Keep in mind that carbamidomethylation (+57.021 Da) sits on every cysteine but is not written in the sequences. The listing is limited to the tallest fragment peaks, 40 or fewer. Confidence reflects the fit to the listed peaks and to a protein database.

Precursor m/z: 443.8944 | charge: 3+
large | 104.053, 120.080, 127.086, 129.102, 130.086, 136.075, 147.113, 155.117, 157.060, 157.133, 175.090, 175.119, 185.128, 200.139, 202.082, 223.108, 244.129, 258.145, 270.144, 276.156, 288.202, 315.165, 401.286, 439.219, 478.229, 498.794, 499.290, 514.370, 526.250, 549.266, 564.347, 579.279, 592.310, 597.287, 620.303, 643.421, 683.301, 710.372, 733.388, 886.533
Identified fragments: 147.113 = y1; 276.156 = y2; 439.219 = y3; 526.250 = y4; 597.287 = y5; 710.372 = y6; 244.129 = b2; 478.229 = b4; 549.266 = b5; 620.303 = b6; 733.388 = b7; 129.102 = y1-H2O; 130.086 = y1-NH3; 258.145 = y2-H2O; 579.279 = y5-H2O; 592.310 = a6; 157.133 = internal-AL-CO; 185.128 = internal-AL; 136.075 = imm(Y)
Top hit: KDYAAALASYEK
Certainty: 0.99
Other contenders: none close
Molecular formula: C60H92N14O20; Calculated mass: 1328.6612 Da; Mass error: +0.1 ppm; Share of listed intensity explained: 62%; Backbone bonds with an ion: 9 of 11; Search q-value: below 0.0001; Order not shown by the fragments: K1-D2, Y3-A4
Likely interfering peptide: SNIQDKELILR (3+), giving 175.119 = y1; 202.082 = b2; 288.202 = y2; 315.165 = b3; 401.286 = y3; 514.370 = y4; 886.533 = y7

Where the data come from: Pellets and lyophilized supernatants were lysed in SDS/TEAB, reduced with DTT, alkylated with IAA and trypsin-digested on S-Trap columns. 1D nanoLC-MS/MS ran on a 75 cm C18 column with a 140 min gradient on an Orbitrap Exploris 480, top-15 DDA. The digestion used trypsin. Fragmentation was carried out by HCD, with Orbitrap Exploris 480 as the instrument.